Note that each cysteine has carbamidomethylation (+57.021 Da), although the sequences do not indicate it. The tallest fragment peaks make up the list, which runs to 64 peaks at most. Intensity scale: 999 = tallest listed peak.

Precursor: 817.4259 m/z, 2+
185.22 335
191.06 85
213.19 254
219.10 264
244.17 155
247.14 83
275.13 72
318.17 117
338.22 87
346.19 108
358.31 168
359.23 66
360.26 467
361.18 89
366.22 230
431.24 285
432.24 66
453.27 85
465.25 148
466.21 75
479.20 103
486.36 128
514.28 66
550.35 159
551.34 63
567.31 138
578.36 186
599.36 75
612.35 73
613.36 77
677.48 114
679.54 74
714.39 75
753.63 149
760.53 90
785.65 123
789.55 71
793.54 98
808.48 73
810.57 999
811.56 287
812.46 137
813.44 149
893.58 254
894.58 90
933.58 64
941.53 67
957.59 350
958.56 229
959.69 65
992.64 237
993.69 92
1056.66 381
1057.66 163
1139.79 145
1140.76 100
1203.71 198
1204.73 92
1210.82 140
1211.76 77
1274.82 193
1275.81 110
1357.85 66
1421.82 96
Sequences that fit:
1. LVM[Oxidation]AFVM[Oxidation]PNLQNPK (very strong)
Molecular formula: C73H120N18O20S2
Monoisotopic mass: 1632.8368 Da
Mass error: +0.3 ppm
Bonds covered: 10 of 13
Organism: Toxoplasma gondii
Measured neutral mass: 1632.837 Da
Order taken from the database: L1-V2, P8-N9, P13-K14
Peaks accounted for:
185.22 335 a2
191.06 85 n/a
213.19 254 b2
219.10 264 n/a
244.17 155 y2
247.14 83 n/a
275.13 72 n/a
318.17 117 n/a
338.22 87 n/a
346.19 108 n/a
358.31 168 y3
359.23 66 n/a
360.26 467 b3
361.18 89 b3 M+1
366.22 230 n/a
431.24 285 b4
432.24 66 b4 M+1
453.27 85 n/a
465.25 148 n/a
466.21 75 n/a
479.20 103 n/a
486.36 128 y4
514.28 66 n/a
550.35 159 a5
551.34 63 n/a
567.31 138 n/a
578.36 186 b5
599.36 75 y5
612.35 73 n/a
613.36 77 n/a
677.48 114 b6
679.54 74 n/a
714.39 75 n/a
753.63 149 n/a
760.53 90 n/a
785.65 123 n/a
789.55 71 n/a
793.54 98 y7-NH3
808.48 73 precursor-H2O 2+
810.57 999 y7
811.56 287 y7 M+1
812.46 137 n/a
813.44 149 n/a
893.58 254 a8
894.58 90 n/a
933.58 64 n/a
941.53 67 n/a
957.59 350 y8
958.56 229 y8 M+1
959.69 65 n/a
992.64 237 n/a
993.69 92 n/a
1056.66 381 y9
1057.66 163 y9 M+1
1139.79 145 n/a
1140.76 100 n/a
1203.71 198 y10
1204.73 92 y10 M+1
1210.82 140 n/a
1211.76 77 n/a
1274.82 193 y11
1275.81 110 y11 M+1
1357.85 66 n/a
1421.82 96 y12

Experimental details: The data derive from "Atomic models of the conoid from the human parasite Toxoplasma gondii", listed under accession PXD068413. This sample is of Toxoplasma gondii origin. Isolated conoid preparation run on 12% Bis-Tris SDS-PAGE, lanes cut into three sections and pooled, in-gel trypsin digestion; 2 h gradient on C18 CSH nanocolumn, Orbitrap Eclipse OT-IT-HCD. The digest was prepared with trypsin. These spectra were measured on Orbitrap Eclipse. MS2 resolution: low (0.5 m/z tolerance).